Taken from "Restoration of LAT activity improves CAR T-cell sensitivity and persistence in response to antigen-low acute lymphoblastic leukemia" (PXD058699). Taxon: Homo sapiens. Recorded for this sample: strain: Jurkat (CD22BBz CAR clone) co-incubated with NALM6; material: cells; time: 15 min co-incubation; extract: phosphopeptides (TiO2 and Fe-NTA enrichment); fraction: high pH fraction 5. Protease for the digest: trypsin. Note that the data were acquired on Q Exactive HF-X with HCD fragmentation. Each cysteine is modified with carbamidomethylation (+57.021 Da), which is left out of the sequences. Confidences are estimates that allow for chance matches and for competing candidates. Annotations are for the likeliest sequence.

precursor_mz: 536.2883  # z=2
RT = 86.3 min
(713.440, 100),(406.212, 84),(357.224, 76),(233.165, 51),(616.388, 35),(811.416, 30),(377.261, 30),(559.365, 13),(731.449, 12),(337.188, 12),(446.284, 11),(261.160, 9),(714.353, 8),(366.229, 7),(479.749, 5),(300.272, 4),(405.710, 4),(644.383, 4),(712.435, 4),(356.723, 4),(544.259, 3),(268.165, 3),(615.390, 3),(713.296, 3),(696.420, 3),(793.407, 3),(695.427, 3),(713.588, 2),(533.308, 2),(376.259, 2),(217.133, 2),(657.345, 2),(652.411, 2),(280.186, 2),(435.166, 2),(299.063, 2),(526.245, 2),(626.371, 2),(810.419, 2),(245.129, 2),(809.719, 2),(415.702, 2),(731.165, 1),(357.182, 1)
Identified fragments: 217.133 internal FP-CO | 233.165 a2 | 245.129 internal FP | 261.160 b2 | 268.165 internal PGL | 280.186 y5-H3PO4++ | 357.224 y7-H3PO4++ | 377.261 y3 | 406.212 y7++ | 435.166 internal PGLS[Phospho] | 446.284 y4-H3PO4 | 479.749 y8++ | 526.245 y4-H2O | 544.259 y4 | 559.365 y5-H3PO4 | 616.388 y6-H3PO4 | 657.345 y5 | 713.440 y7-H3PO4 | 793.407 y7-H2O | 811.416 y7
Top hit: IFPGLS[Phospho]PVR[Label:13C(6)] [0.99]
Formula: C41[13C]6H77N12O14P
Theoretical neutral mass: 1070.5621 Da
Share of listed intensity explained: 84%
Source protein: F-actin-uncapping protein LRRC16A (CARMIL1, Q5VZK9)
Residues: 117-125
Residues whose order the peaks leave open: P3-G4, P7-R9